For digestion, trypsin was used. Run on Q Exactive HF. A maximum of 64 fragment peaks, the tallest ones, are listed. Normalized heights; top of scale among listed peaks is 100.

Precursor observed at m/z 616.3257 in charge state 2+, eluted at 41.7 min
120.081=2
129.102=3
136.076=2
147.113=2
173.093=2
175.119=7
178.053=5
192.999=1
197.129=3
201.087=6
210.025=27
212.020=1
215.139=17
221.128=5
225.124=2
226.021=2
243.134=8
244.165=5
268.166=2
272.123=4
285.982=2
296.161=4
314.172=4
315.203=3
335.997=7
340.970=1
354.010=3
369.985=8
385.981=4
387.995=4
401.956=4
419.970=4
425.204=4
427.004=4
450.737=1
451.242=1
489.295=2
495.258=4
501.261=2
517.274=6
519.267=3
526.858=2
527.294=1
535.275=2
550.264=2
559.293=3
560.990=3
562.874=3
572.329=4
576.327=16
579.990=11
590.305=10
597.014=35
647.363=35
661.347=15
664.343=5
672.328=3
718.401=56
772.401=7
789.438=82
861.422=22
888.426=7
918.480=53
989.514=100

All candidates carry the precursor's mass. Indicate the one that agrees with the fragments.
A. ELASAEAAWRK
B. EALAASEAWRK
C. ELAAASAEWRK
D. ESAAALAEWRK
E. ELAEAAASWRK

(E)
Per candidate, the matched b and y ions number 8 for A, 6 for B, 7 for C, 2 for D and 11 for E.

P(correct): 0.99
Assigned peaks: y1-H2O 129.10, y1 147.11, AE-CO internal 173.09, AE internal 201.09, a2 215.14, b2-H2O 225.12, b2 243.13, AEA internal 272.12, b3-H2O 296.16, b3 314.17, b4-H2O 425.20, y8-H2O(2+) 450.74, y8-H2O(2+)+i 451.24, y3 489.30, y9(2+) 495.26, ASWR internal 501.26, y4 576.33, y5 647.36, y6 718.40, y7 789.44, y8 918.48, y9 989.51